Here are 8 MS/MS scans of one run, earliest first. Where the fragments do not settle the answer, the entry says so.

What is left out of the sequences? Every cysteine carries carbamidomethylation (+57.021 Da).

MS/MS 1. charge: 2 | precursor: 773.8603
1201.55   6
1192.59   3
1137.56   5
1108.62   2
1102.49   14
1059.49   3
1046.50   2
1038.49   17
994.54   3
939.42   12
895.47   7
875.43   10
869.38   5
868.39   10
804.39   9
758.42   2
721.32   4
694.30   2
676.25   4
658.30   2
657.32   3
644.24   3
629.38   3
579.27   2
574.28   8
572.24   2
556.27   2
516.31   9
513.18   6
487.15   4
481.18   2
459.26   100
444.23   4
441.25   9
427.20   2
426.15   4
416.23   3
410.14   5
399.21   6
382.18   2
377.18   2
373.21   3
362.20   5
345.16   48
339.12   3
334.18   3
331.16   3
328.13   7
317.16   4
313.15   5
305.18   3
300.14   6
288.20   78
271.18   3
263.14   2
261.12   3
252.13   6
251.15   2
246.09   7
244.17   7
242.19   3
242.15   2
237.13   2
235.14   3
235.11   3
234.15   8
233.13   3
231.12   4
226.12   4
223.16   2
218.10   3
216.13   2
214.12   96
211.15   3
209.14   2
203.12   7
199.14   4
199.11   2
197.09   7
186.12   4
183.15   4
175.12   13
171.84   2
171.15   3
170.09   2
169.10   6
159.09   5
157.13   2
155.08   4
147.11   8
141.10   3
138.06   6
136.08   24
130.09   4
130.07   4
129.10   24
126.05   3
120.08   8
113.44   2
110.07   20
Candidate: VNMVYAFM(+15.99)DPGASK isolated at M+1 (0.99)
PTMs: oxidation on M8; Molecular formula: C68H104N16O21S2; Species: Trichuris suis
Interpreted peaks: imm. F = 120.08; y1-18 = 129.10; y1-17 = 130.09; imm. Y = 136.08; y1 = 147.11; internal-PG = 155.08; a2 = 186.12; b2-17 = 197.09; internal-MV-28 = 203.12; b2 = 214.12; y2-18 = 216.13; internal-NM-28 = 218.10; internal-PGA = 226.12; internal-MV = 231.12; y2 = 234.15; internal-YA = 235.11; internal-VY-28 = 235.14; internal-NM = 246.09; internal-VY = 263.14; y3 = 305.18; internal-PGAS = 313.15; a3 = 317.16; b3-17 = 328.13; internal-VYA = 334.18; b3 = 345.16; y4 = 362.20; internal-YAF = 382.18; internal-FM(+15.99)D = 410.14; a4 = 416.23; b4-17 = 427.20; y5-18 = 441.25; b4 = 444.23; y5 = 459.26; internal-AFM(+15.99)D = 481.18; y6-18 = 556.27; y6 = 574.28; y7-64 = 657.32; y7 = 721.32; y8-64 = 804.39; y8 = 868.39; y9-64 = 875.43; y9 = 939.42; y10-64 = 1038.49; y10 = 1102.49; y11-64 = 1137.56; y11 = 1201.55

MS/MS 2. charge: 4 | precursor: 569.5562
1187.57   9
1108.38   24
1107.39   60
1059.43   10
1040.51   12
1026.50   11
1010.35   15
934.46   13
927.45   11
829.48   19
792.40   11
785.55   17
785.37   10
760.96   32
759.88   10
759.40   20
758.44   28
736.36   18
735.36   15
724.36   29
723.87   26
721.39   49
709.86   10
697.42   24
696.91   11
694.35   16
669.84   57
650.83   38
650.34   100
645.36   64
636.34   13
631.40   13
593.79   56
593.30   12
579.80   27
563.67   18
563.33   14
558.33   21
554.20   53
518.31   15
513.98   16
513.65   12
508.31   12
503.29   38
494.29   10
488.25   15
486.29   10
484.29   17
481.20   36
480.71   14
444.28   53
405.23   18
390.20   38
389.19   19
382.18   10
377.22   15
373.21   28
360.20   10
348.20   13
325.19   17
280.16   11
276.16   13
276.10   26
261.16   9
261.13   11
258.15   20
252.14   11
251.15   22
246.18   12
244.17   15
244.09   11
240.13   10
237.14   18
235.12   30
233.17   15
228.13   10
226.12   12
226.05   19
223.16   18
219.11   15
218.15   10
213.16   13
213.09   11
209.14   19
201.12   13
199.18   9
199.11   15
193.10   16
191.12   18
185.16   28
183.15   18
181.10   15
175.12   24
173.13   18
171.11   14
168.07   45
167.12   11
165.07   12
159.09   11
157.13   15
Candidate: KMAQ(+0.98)MNDRPIIFALSNPTVK (0.45); or KMAQMN(+0.98)DRPIIFALSNPTVK (0.25)
The doubt is over which residue is modified.
Interpreted peaks, assuming the first: y2 = 246.18; y4 = 444.28; y5 = 558.33; b10(2+) = 593.79; y6 = 645.36; b11(2+) = 650.34; b12(2+) = 723.87; b12(2+) isotope = 724.36; y7 = 758.44; b13(2+) = 759.40; y8 = 829.48

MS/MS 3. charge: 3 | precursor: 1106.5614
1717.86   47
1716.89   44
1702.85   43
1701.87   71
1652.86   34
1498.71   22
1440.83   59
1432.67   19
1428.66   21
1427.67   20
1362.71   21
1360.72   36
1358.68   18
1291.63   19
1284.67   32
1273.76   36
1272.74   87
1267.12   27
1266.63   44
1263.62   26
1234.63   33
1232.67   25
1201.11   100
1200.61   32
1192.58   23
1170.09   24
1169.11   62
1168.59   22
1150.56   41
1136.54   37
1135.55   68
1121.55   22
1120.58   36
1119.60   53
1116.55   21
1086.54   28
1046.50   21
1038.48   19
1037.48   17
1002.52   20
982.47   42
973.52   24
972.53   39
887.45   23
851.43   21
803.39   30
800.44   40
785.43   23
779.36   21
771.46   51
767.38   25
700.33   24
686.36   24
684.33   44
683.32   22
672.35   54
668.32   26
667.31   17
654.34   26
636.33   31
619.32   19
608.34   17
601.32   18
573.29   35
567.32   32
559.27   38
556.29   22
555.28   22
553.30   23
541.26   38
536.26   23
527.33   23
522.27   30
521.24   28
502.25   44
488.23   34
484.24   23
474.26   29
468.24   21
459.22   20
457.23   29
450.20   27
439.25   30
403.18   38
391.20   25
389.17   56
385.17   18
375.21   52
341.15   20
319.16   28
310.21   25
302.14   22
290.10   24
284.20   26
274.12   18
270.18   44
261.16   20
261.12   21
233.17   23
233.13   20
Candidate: LSSDVVALMPLVEN(+0.98)MPGGGAVKPGDVVFAM(+15.99)NGK isolated at M+1 (0.80); or LSSDVVALMPLVENMPGGGAVKPGDVVFAM(+15.99)N(+0.98)GK isolated at M+1 (0.05)
Interpreted peaks, assuming the first: b4-18 = 385.17; b4 = 403.18; a5 = 474.26; b5-18 = 484.24; b5 = 502.25; b6 = 601.32; y6-64 = 619.32; b7-18 = 654.34; b7 = 672.35; y6 = 683.32; b8 = 785.43; y21-18(2+) = 1037.48; y21(2+) = 1046.50; y11 = 1150.56; y24-17(2+) = 1192.58; y24(2+) = 1201.11; y25-64(2+) = 1234.63; y25(2+) = 1266.63; y27(2+) = 1358.68; y13-17 = 1360.72; y18 = 1716.89

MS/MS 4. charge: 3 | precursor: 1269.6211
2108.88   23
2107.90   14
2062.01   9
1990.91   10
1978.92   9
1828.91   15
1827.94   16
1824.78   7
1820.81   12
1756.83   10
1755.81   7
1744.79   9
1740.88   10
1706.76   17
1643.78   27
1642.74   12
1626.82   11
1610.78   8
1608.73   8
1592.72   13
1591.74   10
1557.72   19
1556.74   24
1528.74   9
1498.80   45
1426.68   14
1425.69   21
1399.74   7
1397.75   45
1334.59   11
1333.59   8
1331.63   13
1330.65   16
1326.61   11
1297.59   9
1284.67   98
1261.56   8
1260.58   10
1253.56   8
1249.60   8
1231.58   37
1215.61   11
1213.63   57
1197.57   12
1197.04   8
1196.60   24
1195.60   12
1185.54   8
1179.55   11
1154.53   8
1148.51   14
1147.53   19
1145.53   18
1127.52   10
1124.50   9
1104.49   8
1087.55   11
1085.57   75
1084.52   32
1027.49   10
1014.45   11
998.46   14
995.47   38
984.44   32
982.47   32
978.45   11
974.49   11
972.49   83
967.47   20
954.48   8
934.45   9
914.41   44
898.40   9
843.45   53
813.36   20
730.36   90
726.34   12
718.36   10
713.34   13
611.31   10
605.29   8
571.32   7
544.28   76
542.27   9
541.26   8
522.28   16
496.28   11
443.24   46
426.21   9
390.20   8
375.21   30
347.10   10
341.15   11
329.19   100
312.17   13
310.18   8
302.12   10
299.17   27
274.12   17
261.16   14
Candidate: LANLGCATGHPSFVMSTSFSNQTLAQIELWTNPGR isolated at M+1 (0.99)
PTMs: only the fixed ones; Molecular formula: C166H257N47O52S2; Species: Trichuris suis
Interpreted peaks: b3 = 299.17; y3-17 = 312.17; y3 = 329.19; y4-17 = 426.21; y4 = 443.24; y5 = 544.28; b6-18 = 611.31; y6-17 = 713.34; y6 = 730.36; y7 = 843.45; y8-18 = 954.48; y8 = 972.49; b10-17 = 978.45; b10 = 995.47; y9 = 1085.57; b22-18(2+) = 1145.53; b22(2+) = 1154.53; b12 = 1179.55; y10-17 = 1196.60; y10 = 1213.63; y11 = 1284.67; b13 = 1326.61; y12 = 1397.75; b14 = 1425.69; y13 = 1498.80; a15 = 1528.74; b15 = 1556.74; b16 = 1643.78; y16 = 1827.94; b19 = 1978.92; y18 = 2062.01

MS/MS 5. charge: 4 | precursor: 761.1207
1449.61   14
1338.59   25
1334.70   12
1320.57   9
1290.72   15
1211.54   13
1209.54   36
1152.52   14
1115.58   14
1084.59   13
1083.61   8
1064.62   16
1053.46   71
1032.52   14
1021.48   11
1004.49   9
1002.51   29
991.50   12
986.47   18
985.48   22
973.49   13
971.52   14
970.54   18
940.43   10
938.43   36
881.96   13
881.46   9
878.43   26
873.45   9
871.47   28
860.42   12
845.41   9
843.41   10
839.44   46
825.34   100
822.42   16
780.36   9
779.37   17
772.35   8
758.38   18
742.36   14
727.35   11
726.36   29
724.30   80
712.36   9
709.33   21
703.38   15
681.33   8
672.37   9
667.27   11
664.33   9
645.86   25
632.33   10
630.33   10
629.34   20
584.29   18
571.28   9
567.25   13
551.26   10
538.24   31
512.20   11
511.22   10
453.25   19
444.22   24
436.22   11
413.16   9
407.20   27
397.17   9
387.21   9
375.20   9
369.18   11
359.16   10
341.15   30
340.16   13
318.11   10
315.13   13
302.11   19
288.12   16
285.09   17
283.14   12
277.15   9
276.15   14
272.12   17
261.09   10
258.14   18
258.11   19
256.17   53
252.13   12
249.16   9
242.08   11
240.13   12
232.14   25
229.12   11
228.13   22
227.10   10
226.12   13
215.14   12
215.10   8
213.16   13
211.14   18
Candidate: AALMGPANIYIVDGSVQEGVDITGEMMEK isolated at M+3 (0.98)
PTMs: none; Molecular formula: C130H212N32O45S3; Species: Trichuris suis
Interpreted peaks: internal-IV = 213.16; internal-VD = 215.10; internal-IT = 215.14; internal-GPA = 226.12; internal-NI = 228.13; internal-DI = 229.12; internal-IY-28 = 249.16; b3 = 256.17; internal-QE = 258.11; internal-EM = 261.09; internal-VDG = 272.12; y2 = 276.15; internal-IY = 277.15; internal-PAN = 283.14; internal-TGE = 288.12; internal-QEG = 315.13; internal-GEM = 318.11; internal-GPAN = 340.16; internal-VDGS = 359.16; b4 = 387.21; y3 = 407.20; b5 = 444.22; y4 = 538.24; y5 = 667.27; internal-PANIYI = 672.37; b8-17 = 709.33; y6 = 724.30; b8 = 726.36; b9-17 = 822.42; y7 = 825.34; b9 = 839.44; y8 = 938.43; b10-17 = 985.48; b10 = 1002.51; y9 = 1053.46; b11 = 1115.58; y10 = 1152.52; y11 = 1209.54; y12-18 = 1320.57; y12 = 1338.59; y13-17 = 1449.61

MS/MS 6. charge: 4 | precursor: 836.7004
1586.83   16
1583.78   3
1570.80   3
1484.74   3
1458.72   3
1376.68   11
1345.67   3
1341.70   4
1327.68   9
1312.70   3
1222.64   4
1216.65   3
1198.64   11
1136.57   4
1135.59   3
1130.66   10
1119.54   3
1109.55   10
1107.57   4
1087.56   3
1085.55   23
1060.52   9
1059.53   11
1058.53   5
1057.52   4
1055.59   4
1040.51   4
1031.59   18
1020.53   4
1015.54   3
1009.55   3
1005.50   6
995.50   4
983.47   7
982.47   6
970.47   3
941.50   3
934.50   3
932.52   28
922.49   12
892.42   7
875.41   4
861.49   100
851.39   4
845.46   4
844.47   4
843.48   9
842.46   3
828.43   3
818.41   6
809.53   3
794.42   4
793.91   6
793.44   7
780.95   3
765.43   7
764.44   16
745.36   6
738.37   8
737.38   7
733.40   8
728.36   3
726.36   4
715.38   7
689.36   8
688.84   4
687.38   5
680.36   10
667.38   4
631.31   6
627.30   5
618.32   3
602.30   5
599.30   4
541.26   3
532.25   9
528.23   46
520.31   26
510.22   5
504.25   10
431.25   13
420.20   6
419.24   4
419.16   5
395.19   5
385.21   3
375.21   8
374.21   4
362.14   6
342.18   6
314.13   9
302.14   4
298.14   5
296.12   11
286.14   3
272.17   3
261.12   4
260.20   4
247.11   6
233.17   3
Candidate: M(+15.99)VDGIVNFLNKEPLPESVDVVVAPPFPYLK isolated at M+1 (0.99)
PTMs: oxidation on M1; Molecular formula: C157H244N34O44S
Interpreted peaks: b2 = 247.11; y2 = 260.20; internal-PY = 261.12; internal-DGI = 286.14; internal-PES-18 = 296.12; b3-64 = 298.14; internal-SVD = 302.14; internal-PES = 314.13; internal-PPF = 342.18; b3 = 362.14; y6-17(2+) = 374.21; internal-VDGI = 385.21; b4 = 419.16; y7(2+) = 431.25; a5 = 504.25; y4 = 520.31; internal-PESVD = 528.23; b5 = 532.25; internal-PPFPY = 602.30; internal-PESVDV = 627.30; b6 = 631.31; y5 = 667.38; b12(2+) = 688.84; b13-18(2+) = 728.36; b13(2+) = 737.38; b7 = 745.36; y6 = 764.44; b14(2+) = 793.91; b8-64 = 828.43; y7-17 = 844.47; y7 = 861.49; b8-17 = 875.41; b8 = 892.42; y8 = 932.52; b9 = 1005.50; y9 = 1031.59; b19(2+) = 1057.52; b10 = 1119.54; y10 = 1130.66; b12 = 1376.68; b14 = 1586.83

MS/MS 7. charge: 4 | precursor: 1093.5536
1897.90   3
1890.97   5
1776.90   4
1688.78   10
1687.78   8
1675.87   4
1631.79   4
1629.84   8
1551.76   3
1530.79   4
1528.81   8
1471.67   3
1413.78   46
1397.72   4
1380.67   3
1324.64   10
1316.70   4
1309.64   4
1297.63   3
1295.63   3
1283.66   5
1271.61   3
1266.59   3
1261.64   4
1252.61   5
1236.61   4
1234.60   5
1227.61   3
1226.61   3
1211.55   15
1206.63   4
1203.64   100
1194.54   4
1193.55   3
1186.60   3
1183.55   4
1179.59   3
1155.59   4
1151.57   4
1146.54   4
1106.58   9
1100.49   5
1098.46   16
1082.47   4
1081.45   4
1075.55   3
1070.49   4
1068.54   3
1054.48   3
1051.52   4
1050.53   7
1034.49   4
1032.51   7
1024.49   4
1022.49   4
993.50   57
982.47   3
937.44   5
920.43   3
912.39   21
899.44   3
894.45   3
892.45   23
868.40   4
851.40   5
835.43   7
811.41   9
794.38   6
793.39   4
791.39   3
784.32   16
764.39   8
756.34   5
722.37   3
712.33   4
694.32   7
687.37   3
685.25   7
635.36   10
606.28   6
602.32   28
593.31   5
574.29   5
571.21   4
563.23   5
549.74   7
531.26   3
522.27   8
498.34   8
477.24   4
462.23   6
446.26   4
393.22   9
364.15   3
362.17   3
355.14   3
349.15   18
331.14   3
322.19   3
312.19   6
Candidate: NSFISYVGSLTTPPCSENVQWILFTDPIPITGAELEAFR isolated at M+1 (0.95)
PTMs: only the fixed ones; Molecular formula: C200H301N47O61S
Interpreted peaks: internal-PIT = 312.19; y2 = 322.19; b3-18 = 331.14; b3 = 349.15; internal-PPC = 355.14; internal-FTD = 364.15; y3 = 393.22; b4 = 462.23; internal-LFTD = 477.24; y4 = 522.27; b5-18 = 531.26; internal-PPCSE = 571.21; y11-18(2+) = 593.31; y11(2+) = 602.32; y5 = 635.36; b6-18 = 694.32; b6 = 712.33; y6 = 764.39; b7-18 = 793.39; b7-17 = 794.38; b7 = 811.41; y7 = 835.43; b8-17 = 851.40; b8 = 868.40; y8 = 892.45; b9-18 = 937.44; y9 = 993.50; b10-18 = 1050.53; b10-17 = 1051.52; b10 = 1068.54; y10 = 1106.58; b11-18 = 1151.57; y11-17 = 1186.60; y11 = 1203.64; b12-18 = 1252.61; y12 = 1316.70; y13 = 1413.78; y14 = 1528.81; y15 = 1629.84; y16 = 1776.90

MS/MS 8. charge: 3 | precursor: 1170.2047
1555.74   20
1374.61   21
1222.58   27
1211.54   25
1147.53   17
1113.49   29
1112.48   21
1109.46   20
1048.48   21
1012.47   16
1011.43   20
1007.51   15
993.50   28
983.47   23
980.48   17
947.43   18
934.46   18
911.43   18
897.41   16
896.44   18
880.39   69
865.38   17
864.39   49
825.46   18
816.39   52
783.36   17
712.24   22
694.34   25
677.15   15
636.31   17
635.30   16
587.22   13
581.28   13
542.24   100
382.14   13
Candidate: LGATYEFEDTLWETLTDFYVTMPM(+15.99)GMTAEK isolated at M+2 (0.40); or LGATYEFEDTLWETLTDFYVTM(+15.99)PMGMTAEK isolated at M+2 (0.40); or LGATYEFEDTLWETLTDFYVTMPMGM(+15.99)TAEK isolated at M+2 (0.05)
The doubt is over which residue is modified.
Species: Trichuris suis
Interpreted peaks, assuming the first: b6 = 635.30; y6 = 636.31; y8-64 = 816.39; y8 = 880.39; b8 = 911.43; y9-64 = 947.43; y9 = 1011.43; y10-64 = 1048.48; b10-18 = 1109.46; y10 = 1112.48; y10 isotope = 1113.49; y11 = 1211.54; b11-18 = 1222.58; y12 = 1374.61

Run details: This sample is of Trichuris suis origin. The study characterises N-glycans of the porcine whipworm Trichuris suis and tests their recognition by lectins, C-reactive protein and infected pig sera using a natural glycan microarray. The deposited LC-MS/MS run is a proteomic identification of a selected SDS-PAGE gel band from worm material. Protein digestion was performed with trypsin. Spectrometer: Q Exactive.